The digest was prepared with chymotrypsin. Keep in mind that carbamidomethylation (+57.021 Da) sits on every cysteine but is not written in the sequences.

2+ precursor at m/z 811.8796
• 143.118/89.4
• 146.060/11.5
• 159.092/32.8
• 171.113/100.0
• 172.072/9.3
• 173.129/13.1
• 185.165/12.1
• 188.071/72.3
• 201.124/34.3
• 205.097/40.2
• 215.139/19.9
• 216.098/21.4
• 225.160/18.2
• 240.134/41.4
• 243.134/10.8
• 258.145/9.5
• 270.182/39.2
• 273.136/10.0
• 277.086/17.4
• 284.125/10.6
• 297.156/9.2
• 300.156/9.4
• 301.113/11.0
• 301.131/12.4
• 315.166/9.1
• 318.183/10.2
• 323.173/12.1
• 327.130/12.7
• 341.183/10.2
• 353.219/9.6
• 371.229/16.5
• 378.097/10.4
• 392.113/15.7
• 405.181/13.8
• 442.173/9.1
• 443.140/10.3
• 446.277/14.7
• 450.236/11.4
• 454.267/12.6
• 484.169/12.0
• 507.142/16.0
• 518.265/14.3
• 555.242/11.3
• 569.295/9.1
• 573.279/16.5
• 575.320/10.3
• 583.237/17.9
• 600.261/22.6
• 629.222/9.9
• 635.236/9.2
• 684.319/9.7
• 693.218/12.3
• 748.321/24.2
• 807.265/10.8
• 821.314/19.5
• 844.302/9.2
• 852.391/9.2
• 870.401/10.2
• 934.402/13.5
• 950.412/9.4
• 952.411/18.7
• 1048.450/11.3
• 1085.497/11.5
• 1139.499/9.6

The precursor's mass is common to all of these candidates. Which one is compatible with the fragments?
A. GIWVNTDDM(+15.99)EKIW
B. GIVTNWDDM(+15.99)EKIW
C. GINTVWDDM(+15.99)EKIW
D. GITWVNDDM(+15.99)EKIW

Select B (GIVTNWDDM(+15.99)EKIW). In terms of matched b and y ions, the counts are 7 for A, 9 for B, 7 for C and 7 for D.

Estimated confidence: 0.99
Peak identities:
205.097 y_1
318.183 y_2
446.277 y_3
575.320 y_4
952.411 y_7
171.113 b_2
270.182 b_3
371.229 b_4
1048.450 b_9
934.402 y_7-H2O
353.219 b_4-H2O
143.118 a_2
297.156 internal VTN-H2O
315.166 internal VTN
378.097 internal DDM(+15.99)
392.113 internal DM(+15.99)E
405.181 internal M(+15.99)EK
507.142 internal DDM(+15.99)E
518.265 internal M(+15.99)EKI
159.092 imm W